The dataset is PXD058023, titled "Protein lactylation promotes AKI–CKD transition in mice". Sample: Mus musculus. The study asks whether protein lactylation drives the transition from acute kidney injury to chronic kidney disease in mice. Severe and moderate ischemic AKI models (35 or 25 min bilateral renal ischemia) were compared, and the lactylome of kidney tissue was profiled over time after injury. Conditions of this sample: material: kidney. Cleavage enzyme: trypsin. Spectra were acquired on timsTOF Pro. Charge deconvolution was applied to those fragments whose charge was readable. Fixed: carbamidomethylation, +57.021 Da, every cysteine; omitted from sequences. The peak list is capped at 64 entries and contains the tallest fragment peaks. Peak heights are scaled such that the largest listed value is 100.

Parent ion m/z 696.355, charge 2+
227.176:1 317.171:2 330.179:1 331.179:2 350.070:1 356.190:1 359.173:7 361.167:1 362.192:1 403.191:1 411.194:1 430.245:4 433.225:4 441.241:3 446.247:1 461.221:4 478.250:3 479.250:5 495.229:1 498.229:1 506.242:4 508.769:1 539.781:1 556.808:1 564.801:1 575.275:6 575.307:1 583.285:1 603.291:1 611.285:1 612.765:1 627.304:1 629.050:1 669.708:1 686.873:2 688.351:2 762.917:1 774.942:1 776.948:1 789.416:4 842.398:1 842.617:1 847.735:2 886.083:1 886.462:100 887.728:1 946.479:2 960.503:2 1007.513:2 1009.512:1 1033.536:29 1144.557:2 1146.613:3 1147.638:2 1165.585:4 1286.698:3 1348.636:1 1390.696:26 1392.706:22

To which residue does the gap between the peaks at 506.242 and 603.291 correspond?
Here the gap is 97.049, a match for proline (P) with its residue mass of 97.053.

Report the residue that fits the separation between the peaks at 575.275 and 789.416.
The distance between the peaks is 214.141, which fits the residue mass of lysine (K) with hydroxyisobutyrylation, 214.132.

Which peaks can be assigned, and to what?
886.462	y7
1033.536	y8
359.173	b4
575.275	y5
506.242	b5
789.416	y6
1146.613	y9
478.250	a5
331.179	a4
946.479	b8
603.291	b6
564.801	y9-H2O^2+

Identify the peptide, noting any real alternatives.
* GGMLFPK(hib)ESPSR	strong, 90%

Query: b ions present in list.
b4, b5, b6 and b8.

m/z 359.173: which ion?
Identity of m/z 359.173: b4 - the first 4 residues (GGML), charge 1+.